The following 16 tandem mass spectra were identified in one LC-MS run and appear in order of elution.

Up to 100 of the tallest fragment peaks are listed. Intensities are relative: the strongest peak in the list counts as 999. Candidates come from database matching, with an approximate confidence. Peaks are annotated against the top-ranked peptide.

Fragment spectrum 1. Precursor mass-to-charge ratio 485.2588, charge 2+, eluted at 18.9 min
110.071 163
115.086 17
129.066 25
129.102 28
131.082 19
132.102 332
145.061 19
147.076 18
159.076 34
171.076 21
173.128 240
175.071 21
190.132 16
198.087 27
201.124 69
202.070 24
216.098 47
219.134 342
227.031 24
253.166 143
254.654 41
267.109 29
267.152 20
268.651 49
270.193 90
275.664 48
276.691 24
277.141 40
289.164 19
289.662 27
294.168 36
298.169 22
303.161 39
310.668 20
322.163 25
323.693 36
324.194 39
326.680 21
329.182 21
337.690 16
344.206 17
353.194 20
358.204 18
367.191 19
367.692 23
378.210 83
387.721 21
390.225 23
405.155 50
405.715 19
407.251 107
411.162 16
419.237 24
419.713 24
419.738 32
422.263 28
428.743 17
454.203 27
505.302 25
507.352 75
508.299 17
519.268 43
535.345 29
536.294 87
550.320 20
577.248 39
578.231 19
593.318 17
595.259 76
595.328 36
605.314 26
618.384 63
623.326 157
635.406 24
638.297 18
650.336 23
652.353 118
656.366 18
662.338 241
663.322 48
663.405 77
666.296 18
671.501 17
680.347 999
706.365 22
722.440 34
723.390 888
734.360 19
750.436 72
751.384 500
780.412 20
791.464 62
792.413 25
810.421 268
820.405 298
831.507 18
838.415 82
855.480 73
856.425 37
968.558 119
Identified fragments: y1 +I at 132.102, y2 +S at 219.134, y8 at 856.425, b2 +IR at 270.193, b3 +H at 407.251, b4 +E at 536.294, b4(2+) at 268.651, b5 +S at 623.326, b6 +G at 680.347, b7 +A at 751.384, b8 +S at 838.415, b8(2+) at 419.713, y2-H2O at 201.124, y4-H2O at 329.182, b2-NH3 at 253.166, b3-NH3 at 390.225, b4-NH3 at 519.268, b5-H2O at 605.314, b5-H2O(2+) at 303.161, b6-H2O at 662.338, b6-NH3 at 663.322, b7-NH3 at 734.360, b7-H2O(2+) at 367.191, b8-H2O at 820.405, a4 at 508.299, a5 at 595.328, a6 at 652.353, a7 at 723.390, a8 at 810.421, internal GA at 129.066, internal AS-CO at 131.082, internal SG at 145.061, internal AS at 159.076, internal SGA-H2O at 198.087, internal SGA at 216.098, internal HE at 267.109, internal RH at 294.168, internal HESG at 411.162, imm H at 110.071
What it could be:
* IRHESGASI, 99%
Intensity explained: 72%
Measured neutral mass: 968.503 Da

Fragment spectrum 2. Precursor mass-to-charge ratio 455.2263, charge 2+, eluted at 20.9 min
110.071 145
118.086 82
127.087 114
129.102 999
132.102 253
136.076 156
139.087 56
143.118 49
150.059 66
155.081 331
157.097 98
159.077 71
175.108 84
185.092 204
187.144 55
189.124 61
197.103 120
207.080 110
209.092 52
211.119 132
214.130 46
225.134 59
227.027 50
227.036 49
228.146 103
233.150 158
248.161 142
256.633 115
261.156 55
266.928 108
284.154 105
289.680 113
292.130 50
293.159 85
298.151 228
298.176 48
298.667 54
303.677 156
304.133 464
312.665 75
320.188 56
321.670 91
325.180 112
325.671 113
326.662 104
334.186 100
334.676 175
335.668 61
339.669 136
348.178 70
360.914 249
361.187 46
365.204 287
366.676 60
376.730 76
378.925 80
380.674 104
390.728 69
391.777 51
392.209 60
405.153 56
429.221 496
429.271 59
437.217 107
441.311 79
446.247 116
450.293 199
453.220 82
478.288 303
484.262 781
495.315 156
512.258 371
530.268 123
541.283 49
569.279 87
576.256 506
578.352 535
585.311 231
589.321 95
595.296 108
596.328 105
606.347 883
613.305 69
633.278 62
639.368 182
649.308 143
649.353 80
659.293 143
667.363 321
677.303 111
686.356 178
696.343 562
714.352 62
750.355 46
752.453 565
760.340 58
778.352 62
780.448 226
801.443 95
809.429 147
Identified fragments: y1 +L at 132.102, y2 +T at 233.150, b2 +GR at 214.130, b5 +ASG at 429.221, b6 +M[Oxidation] at 576.256, b7 +T at 677.303, b8 +T at 778.352, b2-NH3 at 197.103, b6-CH4SO at 512.258, b7-CH4SO at 613.305, b7-H2O at 659.293, b8-CH4SO at 714.352, b8-H2O at 760.340, b8-H2O(2+) at 380.674, a7 at 649.308, a8 at 750.355
What it could be:
* GRASGM[Oxidation]TTL, 90%
Intensity explained: 17%
Measured neutral mass: 908.438 Da

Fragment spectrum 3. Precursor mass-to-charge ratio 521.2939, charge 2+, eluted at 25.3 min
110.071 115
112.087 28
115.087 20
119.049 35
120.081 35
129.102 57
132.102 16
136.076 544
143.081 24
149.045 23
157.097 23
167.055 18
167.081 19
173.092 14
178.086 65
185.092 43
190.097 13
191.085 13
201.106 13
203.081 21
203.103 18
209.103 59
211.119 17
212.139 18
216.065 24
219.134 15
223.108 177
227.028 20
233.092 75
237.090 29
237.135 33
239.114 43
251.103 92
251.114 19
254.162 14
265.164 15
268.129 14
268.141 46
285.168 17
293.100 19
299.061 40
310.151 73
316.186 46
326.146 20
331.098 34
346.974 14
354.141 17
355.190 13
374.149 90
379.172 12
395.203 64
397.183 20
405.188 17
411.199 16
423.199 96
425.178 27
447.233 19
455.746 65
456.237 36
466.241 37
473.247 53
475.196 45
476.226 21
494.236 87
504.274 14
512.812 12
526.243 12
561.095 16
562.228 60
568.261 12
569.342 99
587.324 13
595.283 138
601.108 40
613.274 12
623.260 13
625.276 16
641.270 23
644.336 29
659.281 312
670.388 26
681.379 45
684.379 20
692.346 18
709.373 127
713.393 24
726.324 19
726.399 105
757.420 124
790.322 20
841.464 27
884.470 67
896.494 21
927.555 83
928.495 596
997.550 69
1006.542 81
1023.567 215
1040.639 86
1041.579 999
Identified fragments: y1 +L at 132.102, y2 +S at 219.134, y3 +P at 316.186, y5 +PR at 569.342, y6 +T at 670.388, y7 +S at 757.420, b2 +QR at 285.168, b4 +ST at 473.247, b6 +PR at 726.399, b8(2+) +PS at 455.746, y8-NH3 at 896.494, b2-NH3 at 268.141, b6-NH3 at 709.373, b6-NH3(2+) at 355.190, b8-NH3(2+) at 447.233, parent at 1041.579, imm R-NH3 at 112.087
What it could be:
* QRSTPRPSL, 90%
Intensity explained: 28%
Measured neutral mass: 1040.573 Da

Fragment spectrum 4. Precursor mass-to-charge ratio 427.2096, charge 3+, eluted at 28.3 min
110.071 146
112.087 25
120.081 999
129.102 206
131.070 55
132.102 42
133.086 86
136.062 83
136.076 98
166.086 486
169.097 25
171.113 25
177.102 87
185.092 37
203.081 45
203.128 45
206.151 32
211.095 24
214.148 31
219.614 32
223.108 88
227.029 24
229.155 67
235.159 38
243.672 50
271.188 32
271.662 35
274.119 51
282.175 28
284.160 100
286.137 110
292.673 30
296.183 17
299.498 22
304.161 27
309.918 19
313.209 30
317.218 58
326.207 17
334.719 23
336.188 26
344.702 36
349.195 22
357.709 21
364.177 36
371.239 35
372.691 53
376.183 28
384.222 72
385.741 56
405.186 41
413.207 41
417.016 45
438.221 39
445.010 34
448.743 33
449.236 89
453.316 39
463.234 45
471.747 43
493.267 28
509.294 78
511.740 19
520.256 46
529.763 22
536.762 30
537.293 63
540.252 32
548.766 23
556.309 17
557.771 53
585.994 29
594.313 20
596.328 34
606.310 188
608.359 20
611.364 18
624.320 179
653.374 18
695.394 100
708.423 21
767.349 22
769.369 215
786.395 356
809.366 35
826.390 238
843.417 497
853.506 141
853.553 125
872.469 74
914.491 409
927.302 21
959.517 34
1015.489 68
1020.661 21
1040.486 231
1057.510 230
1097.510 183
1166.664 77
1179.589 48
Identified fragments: y1 +F at 166.086, y2 +G at 223.108, b2 +RR at 313.209, b3(2+) +R at 235.159, b4(2+) +D at 292.673, b5(2+) +S at 336.188, b6 +D at 786.395, b7 +G at 843.417, b8(2+) +V at 471.747, b9 +D at 1057.510, b10(2+) +G at 557.771, b2-NH3 at 296.183, b4-NH3(2+) at 284.160, b6-NH3 at 769.369, b7-NH3 at 826.390, b7-H2O(2+) at 413.207, b8-NH3(2+) at 463.234, b9-NH3 at 1040.486, b9-H2O(2+) at 520.256, b10-NH3 at 1097.510, b10-H2O(2+) at 548.766, imm R-NH3 at 112.087, imm F at 120.081
What it could be:
* RRRDSDGVDGF, 99%
Intensity explained: 48%
Measured neutral mass: 1278.607 Da

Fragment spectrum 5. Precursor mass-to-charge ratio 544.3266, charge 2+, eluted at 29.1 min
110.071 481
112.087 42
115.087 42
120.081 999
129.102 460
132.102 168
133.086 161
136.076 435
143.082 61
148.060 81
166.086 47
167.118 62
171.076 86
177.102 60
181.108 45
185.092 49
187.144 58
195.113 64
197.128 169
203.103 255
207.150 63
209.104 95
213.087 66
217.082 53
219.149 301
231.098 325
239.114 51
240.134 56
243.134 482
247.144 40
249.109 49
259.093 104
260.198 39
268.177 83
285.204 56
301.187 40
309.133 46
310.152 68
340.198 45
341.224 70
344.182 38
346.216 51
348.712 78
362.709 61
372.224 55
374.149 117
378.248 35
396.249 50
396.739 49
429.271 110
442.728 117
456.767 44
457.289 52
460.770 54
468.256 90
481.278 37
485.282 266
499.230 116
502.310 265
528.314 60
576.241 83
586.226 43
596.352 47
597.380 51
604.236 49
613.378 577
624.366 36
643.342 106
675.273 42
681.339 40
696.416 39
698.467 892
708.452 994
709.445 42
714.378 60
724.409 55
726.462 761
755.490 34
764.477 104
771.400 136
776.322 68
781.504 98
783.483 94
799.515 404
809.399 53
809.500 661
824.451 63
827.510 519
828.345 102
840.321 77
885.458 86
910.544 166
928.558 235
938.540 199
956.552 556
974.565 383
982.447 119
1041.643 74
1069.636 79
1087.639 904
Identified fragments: y1 +L at 132.102, b2 +KR at 285.204, b4 +AE at 485.282, b5 +K at 613.378, b6 +L at 726.462, b7 +T at 827.510, b8 +E at 956.552, y2-H2O at 243.134, y3-H2O at 344.182, b2-NH3 at 268.177, b4-NH3 at 468.256, b5-NH3 at 596.352, b6-H2O at 708.452, b7-H2O at 809.500, b8-H2O at 938.540, a4 at 457.289, a6 at 698.467, a7 at 799.515, a8 at 928.558, imm R-NH3 at 112.087
What it could be:
* KRAEKLTEL, 98%
Intensity explained: 42%
Measured neutral mass: 1086.639 Da

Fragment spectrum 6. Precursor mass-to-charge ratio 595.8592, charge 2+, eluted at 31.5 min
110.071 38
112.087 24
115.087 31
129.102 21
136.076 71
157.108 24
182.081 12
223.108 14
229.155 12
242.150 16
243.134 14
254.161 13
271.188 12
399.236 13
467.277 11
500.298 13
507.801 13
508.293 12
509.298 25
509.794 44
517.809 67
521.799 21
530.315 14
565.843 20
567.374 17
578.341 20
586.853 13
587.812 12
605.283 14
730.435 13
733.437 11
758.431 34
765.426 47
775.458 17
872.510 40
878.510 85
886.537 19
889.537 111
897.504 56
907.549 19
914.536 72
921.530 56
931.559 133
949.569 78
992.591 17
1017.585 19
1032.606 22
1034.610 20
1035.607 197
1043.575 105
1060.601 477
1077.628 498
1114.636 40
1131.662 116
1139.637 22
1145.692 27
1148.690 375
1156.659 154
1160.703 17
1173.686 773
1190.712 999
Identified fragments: y6 at 765.426, y7 +L at 878.510, y8 +R at 1034.610, y8(2+) at 517.809, b6 at 775.458, b7 +R at 931.559, b8(2+) +Q at 530.315, y2-H2O at 242.150, y2-NH3 at 243.134, y3-NH3 at 399.236, y8-NH3 at 1017.585, y8-NH3(2+) at 509.298, b6-NH3 at 758.431, b7-NH3 at 914.536, b8-NH3(2+) at 521.799, parent-H2O(2+) at 586.853, parent at 1190.712, imm R-NH3 at 112.087, imm Y at 136.076
What it could be:
* RRLSVYRQI, 90%
Intensity explained: 32%
Measured neutral mass: 1189.704 Da

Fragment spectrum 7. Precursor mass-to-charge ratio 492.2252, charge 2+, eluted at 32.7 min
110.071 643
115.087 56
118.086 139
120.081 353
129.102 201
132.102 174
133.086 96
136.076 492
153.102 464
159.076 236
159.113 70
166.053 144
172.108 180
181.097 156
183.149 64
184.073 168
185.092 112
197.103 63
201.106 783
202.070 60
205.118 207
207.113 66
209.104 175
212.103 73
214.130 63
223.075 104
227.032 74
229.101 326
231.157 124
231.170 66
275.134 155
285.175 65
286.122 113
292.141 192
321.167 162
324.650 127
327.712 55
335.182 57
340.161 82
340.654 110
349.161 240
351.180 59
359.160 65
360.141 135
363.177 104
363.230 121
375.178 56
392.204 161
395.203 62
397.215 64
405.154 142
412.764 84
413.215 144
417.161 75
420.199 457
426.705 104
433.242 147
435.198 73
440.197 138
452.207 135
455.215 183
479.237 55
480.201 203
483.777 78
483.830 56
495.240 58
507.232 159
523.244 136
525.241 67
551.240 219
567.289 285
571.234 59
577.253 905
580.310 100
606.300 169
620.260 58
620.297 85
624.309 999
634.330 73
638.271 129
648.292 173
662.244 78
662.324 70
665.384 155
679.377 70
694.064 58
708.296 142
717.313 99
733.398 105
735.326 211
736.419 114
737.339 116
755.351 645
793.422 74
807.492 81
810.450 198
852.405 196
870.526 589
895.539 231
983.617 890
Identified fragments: y1 +V at 118.086, y2 +S at 205.118, y4 +HA at 413.215, y6 +PG at 567.289, y7 +G at 624.309, y8 +M at 755.351, y9 +P at 852.405, y9(2+) at 426.705, b2 +MP at 229.101, b3 +M at 360.141, b4 +G at 417.161, b6 +PG at 571.234, b7 +H at 708.296, y4-H2O at 395.203, y7-H2O at 606.300, y8-H2O at 737.339, a2 at 201.106, internal GPG at 212.103, internal PMG at 286.122, internal PGH at 292.141, internal GPGH at 349.161, internal PGHA at 363.177, internal PMGPG at 440.197, internal PMGPGH at 577.253, imm H at 110.071
What it could be:
* MPMGPGHASV, 99%
Intensity explained: 39%
Measured neutral mass: 982.436 Da

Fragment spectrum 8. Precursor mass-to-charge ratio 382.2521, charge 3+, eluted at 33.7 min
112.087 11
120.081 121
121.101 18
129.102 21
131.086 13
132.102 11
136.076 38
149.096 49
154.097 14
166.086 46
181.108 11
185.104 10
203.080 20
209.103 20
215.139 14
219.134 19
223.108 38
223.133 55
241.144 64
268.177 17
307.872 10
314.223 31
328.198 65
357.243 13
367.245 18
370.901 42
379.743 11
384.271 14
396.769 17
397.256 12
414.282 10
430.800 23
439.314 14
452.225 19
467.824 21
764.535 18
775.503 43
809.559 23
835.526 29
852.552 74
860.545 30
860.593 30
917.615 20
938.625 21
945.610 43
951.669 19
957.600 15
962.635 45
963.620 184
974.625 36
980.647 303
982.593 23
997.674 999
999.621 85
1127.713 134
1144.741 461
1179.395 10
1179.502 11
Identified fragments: y1 +F at 166.086, y2 +G at 223.108, y7 at 860.545, b3 +KRV at 384.271, b6 +LRR at 809.559, y8-NH3 at 999.621, b2-NH3 at 268.177, b3-NH3 at 367.245, b6-NH3(2+) at 396.769, b8-NH3 at 962.635, parent at 1144.741, imm R-NH3 at 112.087, imm F at 120.081
What it could be:
* KRVLRRLGF, 90%
Intensity explained: 26%
Measured neutral mass: 1143.734 Da

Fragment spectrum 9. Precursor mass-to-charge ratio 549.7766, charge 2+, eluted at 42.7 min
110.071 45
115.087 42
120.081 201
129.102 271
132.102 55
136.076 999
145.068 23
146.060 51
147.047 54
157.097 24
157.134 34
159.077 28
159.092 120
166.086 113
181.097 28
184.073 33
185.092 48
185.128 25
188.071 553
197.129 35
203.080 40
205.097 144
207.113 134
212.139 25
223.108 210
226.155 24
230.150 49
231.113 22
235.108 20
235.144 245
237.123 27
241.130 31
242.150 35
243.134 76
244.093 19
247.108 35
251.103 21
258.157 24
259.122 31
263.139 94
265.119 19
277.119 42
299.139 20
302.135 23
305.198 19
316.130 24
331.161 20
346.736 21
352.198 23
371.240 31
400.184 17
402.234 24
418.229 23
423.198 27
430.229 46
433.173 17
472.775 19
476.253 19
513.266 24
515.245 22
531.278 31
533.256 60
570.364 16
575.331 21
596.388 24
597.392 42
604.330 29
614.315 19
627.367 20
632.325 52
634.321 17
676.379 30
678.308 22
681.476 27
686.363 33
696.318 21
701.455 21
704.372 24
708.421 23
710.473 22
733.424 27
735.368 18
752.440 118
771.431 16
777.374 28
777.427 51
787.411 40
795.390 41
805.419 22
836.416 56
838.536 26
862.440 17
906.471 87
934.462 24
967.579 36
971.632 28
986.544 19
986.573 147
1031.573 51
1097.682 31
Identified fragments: y1 +W at 205.097, y5 at 634.321, y6 +T at 735.368, y7 +T at 836.416, b2 +VY at 263.139, b7 at 795.390, b7-H2O at 777.374, a2 at 235.144, internal SDV at 302.135, internal KSD at 331.161, internal TTKS at 418.229, internal KSDV at 430.229, imm Y at 136.076, imm W at 159.092
What it could be:
* VYTTKSDVW, 99%
Intensity explained: 31%
Measured neutral mass: 1097.539 Da

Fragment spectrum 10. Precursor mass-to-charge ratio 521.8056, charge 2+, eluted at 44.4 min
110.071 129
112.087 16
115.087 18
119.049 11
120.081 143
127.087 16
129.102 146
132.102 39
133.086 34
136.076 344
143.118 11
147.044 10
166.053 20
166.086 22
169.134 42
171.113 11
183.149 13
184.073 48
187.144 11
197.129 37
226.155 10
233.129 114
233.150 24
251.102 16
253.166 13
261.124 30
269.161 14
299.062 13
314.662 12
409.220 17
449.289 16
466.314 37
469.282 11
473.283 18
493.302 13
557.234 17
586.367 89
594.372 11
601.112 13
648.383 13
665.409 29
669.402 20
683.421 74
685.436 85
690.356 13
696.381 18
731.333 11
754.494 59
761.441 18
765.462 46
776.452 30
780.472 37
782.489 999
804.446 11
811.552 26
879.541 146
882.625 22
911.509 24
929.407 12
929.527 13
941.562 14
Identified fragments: y4 at 473.283, y5 +L at 586.367, y6 +V at 685.436, y7 +P at 782.489, y8 +P at 879.541, b2 +YP at 261.124, y2-H2O at 171.113, y7-NH3 at 765.462, a2 at 233.129, internal PV-CO at 169.134, internal PV at 197.129, internal PVLR at 466.314, internal PVLRQ at 594.372, internal PVLRQA at 665.409, imm R-NH3 at 112.087, imm Y at 136.076
What it could be:
* YPPVLRQAV, 99%
Intensity explained: 62%
Measured neutral mass: 1041.597 Da

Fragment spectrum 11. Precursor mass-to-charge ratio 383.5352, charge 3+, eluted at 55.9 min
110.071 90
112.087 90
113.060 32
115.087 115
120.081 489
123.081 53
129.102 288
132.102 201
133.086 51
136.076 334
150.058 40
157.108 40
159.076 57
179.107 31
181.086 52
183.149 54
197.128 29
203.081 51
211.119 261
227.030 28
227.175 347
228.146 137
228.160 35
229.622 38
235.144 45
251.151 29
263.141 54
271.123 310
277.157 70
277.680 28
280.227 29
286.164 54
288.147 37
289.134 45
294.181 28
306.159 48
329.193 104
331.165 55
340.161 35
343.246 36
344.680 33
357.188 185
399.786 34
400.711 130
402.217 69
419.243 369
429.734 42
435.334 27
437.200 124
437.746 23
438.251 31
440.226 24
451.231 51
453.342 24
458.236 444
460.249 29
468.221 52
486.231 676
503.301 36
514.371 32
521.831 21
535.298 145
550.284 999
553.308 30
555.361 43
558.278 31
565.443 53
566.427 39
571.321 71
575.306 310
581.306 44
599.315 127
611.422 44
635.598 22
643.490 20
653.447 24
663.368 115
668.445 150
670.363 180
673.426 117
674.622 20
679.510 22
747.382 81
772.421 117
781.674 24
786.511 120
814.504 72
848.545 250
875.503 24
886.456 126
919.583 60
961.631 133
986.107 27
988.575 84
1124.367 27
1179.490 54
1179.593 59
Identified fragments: y1 +L at 132.102, y2 +M at 263.141, y3 +R at 419.243, y4 +M at 550.284, y5 +L at 663.368, b2 +AR at 228.146, b3 +E at 357.188, b4 +E at 486.231, b5 +L at 599.315, b7 +MR at 886.456, y3-NH3 at 402.217, b2-NH3 at 211.119, b3-NH3 at 340.161, b4-H2O at 468.221, b5-H2O at 581.306, a3 at 329.193, a4 at 458.236, a5 at 571.321, imm R-NH3 at 112.087
What it could be:
* AREELMRML, 99%
Intensity explained: 41%
Measured neutral mass: 1147.584 Da

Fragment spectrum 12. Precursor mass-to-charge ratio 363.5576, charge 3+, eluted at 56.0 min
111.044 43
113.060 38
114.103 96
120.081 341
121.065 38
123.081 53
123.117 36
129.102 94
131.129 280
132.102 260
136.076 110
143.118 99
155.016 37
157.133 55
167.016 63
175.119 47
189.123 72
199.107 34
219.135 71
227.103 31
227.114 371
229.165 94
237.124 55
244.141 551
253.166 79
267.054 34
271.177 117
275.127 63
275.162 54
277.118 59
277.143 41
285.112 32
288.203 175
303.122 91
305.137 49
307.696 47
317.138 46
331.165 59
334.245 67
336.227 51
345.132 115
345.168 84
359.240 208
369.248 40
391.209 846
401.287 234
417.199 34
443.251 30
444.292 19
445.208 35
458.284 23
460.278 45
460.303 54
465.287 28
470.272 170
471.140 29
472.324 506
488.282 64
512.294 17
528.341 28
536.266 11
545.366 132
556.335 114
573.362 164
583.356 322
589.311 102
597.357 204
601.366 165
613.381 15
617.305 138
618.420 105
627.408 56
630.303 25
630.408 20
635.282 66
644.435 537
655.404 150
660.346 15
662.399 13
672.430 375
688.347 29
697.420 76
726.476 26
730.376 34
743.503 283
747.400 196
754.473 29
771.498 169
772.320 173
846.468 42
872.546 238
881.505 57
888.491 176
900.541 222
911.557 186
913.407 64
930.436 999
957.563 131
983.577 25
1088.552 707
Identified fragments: y1 +L at 132.102, y2 +G at 189.123, b3 +RRF at 460.278, b4 +I at 573.362, b5 +V at 672.430, b6 +V at 771.498, b7 +E at 900.541, b8 +G at 957.563, b3-NH3 at 443.251, b4-NH3 at 556.335, b5-NH3 at 655.404, b6-NH3 at 754.473, a4 at 545.366, a5 at 644.435, a6 at 743.503, a7 at 872.546, imm F at 120.081
What it could be:
* RRFIVVEGL, 99%
Intensity explained: 25%
Measured neutral mass: 1087.651 Da

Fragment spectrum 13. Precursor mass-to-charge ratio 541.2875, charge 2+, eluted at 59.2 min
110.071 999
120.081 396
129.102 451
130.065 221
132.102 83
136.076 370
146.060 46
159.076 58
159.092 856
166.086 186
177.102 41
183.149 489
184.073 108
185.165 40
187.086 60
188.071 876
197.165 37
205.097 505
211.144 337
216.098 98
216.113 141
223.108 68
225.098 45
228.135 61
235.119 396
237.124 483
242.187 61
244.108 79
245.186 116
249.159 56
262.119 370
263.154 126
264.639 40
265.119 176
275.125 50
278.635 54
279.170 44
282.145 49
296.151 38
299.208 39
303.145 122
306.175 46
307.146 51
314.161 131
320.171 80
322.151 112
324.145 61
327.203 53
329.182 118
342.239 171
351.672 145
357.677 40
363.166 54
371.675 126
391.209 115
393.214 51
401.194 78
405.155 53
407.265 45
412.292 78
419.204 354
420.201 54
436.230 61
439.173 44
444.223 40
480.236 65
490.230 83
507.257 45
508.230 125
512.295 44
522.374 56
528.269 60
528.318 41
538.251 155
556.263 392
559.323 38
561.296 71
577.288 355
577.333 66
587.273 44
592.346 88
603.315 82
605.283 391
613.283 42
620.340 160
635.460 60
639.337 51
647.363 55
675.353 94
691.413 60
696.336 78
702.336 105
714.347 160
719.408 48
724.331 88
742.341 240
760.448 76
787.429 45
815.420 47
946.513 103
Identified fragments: y1 +W at 205.097, y2 +G at 262.119, y3 +T at 363.166, b3 +KYT at 393.214, b4 +N at 507.257, b5 +L at 620.340, b6 +V at 719.408, y1-H2O at 187.086, y2-H2O at 244.108, y4-H2O at 444.223, b4-NH3 at 490.230, b5-NH3 at 603.315, a5 at 592.346, a6 at 691.413, imm Y at 136.076, imm W at 159.092
What it could be:
* KYTNLVTGW, 99%
Intensity explained: 20%
Measured neutral mass: 1080.560 Da

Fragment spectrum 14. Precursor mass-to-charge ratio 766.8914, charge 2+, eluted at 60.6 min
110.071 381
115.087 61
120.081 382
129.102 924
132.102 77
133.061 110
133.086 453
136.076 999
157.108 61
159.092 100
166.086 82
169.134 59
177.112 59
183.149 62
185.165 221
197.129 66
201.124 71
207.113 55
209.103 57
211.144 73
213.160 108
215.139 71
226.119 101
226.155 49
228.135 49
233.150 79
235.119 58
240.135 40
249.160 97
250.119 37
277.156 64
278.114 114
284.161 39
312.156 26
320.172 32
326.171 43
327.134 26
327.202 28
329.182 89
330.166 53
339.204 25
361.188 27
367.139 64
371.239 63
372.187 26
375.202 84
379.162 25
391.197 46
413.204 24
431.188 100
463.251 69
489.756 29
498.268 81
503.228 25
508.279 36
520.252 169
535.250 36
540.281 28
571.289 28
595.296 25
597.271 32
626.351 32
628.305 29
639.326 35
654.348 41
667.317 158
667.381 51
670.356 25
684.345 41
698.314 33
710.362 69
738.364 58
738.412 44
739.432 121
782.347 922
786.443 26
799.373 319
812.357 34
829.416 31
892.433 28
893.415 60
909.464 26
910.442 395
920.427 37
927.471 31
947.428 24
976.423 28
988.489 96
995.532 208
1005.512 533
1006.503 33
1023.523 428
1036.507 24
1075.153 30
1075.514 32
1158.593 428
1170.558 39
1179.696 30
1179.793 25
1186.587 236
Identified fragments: y1 +L at 132.102, y2 +T at 233.150, b2 +RY at 320.172, b4 +AE at 520.252, b5 +F at 667.317, b6 +D at 782.347, b7 +K at 910.442, b8 +L at 1023.523, b9 +Y at 1186.587, y2-H2O at 215.139, y3-H2O at 329.182, y3-NH3 at 330.166, y8-H2O(2+) at 498.268, b4-NH3 at 503.228, b7-H2O at 892.433, b7-NH3 at 893.415, b8-H2O at 1005.512, b8-NH3 at 1006.503, a5 at 639.326, a8 at 995.532, a9 at 1158.593, internal LY-CO at 249.160, internal YN-CO at 250.119, internal LY at 277.156, internal YN at 278.114, internal YNT at 379.162, internal FDK at 391.197, imm F at 120.081, imm Y at 136.076
What it could be:
* RYAEFDKLYNTL, 99%
Intensity explained: 52%
Measured neutral mass: 1531.768 Da

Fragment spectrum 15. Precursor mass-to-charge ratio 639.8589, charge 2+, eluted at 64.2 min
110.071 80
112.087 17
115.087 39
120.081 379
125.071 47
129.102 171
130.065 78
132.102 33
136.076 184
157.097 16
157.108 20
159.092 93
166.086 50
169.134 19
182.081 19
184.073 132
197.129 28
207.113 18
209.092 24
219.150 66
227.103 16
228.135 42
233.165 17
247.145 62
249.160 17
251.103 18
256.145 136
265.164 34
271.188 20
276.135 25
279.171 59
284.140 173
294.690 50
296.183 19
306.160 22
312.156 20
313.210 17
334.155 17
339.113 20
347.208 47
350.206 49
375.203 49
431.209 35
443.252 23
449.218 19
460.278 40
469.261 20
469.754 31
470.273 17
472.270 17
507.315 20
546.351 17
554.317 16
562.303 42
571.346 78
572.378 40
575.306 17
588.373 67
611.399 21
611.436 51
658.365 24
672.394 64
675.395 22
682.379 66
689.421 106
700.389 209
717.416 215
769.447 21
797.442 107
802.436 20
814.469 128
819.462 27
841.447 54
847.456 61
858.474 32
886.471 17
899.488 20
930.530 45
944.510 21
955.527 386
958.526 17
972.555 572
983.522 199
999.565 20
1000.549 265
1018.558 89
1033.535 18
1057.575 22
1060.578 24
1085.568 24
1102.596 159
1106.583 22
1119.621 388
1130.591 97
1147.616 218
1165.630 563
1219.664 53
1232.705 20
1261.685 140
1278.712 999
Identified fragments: y1 +L at 132.102, y2 +F at 279.171, y4 +PW at 562.303, b2 +RR at 313.210, b3 +F at 460.278, b4 +K at 588.373, b4(2+) at 294.690, b5 +E at 717.416, b6 +P at 814.469, b7 +W at 1000.549, b8 +F at 1147.616, b2-NH3 at 296.183, b3-NH3 at 443.252, b4-NH3 at 571.346, b5-NH3 at 700.389, b5-H2O(2+) at 350.206, b6-NH3 at 797.442, b7-NH3 at 983.522, b8-NH3 at 1130.591, a5 at 689.421, a7 at 972.555, a8 at 1119.621, parent at 1278.712, internal PWF at 431.209, imm R-NH3 at 112.087, imm F at 120.081, imm W at 159.092
What it could be:
* RRFKEPWFL, 99%
Intensity explained: 53%
Measured neutral mass: 1277.703 Da

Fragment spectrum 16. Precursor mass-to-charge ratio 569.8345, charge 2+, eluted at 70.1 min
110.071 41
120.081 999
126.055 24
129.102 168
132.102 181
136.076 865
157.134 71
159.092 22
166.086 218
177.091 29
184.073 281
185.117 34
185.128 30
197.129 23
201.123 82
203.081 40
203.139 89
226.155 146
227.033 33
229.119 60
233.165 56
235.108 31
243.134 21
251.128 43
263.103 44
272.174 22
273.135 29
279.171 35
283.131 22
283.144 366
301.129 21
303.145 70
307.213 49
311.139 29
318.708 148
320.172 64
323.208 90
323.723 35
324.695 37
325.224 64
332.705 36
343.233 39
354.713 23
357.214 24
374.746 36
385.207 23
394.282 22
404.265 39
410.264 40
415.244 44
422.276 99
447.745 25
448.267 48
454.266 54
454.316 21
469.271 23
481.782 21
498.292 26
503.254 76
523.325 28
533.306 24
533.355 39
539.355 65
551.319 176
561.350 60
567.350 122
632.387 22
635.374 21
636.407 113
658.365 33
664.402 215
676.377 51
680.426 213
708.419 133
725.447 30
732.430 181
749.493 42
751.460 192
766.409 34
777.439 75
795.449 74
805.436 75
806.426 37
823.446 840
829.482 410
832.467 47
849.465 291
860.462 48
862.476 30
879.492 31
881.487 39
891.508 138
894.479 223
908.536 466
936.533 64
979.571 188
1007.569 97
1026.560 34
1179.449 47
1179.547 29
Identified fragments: y1 +L at 132.102, y2 +A at 203.139, b2 +YR at 320.172, b3 +K at 448.267, b4 +L at 561.350, b5 +F at 708.419, b5(2+) at 354.713, b6 +D at 823.446, b7 +L at 936.533, b8 +A at 1007.569, y2-H2O at 185.128, b2-NH3 at 303.145, b4-H2O(2+) at 272.174, b6-H2O at 805.436, b6-NH3 at 806.426, a4 at 533.355, a5 at 680.426, a6 at 795.449, a7 at 908.536, a8 at 979.571, imm F at 120.081, imm Y at 136.076
What it could be:
* YRKLFDLAL, 99%
Intensity explained: 44%
Measured neutral mass: 1137.654 Da

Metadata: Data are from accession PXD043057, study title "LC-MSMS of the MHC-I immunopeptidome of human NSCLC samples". This sample is of Homo sapiens origin. Protease treatment was omitted before the peptides were measured. The instrument used was orbitrap.